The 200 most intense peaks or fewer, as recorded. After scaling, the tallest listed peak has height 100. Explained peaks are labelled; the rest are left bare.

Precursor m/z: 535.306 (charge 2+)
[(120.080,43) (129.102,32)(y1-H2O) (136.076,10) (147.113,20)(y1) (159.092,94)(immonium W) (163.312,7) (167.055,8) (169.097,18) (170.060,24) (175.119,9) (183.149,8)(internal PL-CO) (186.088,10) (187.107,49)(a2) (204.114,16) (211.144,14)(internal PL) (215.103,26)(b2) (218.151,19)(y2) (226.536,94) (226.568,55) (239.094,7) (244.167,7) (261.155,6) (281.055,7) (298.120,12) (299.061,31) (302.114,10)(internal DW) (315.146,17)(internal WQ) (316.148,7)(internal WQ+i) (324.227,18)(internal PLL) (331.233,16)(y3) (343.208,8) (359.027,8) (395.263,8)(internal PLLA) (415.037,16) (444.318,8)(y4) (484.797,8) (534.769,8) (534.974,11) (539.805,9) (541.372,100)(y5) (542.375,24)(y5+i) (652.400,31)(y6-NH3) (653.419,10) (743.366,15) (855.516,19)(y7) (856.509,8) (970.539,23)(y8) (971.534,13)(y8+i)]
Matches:
1. VDWQPLLAK | 0.99
Molecular formula: C51H80N12O13
Monoisotopic mass: 1068.5968 Da
Share of listed intensity explained: 54%
Bond coverage: 7 of 8
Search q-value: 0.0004
Neutral mass: 1068.597 Da
Residues whose order the peaks leave open: W3-Q4

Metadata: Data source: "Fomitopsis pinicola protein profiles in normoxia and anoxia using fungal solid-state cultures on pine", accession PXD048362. Sample source (organism): Fomitopsis pinicola. The enzyme used for digestion was trypsin. Instrument used: Orbitrap Exploris 480.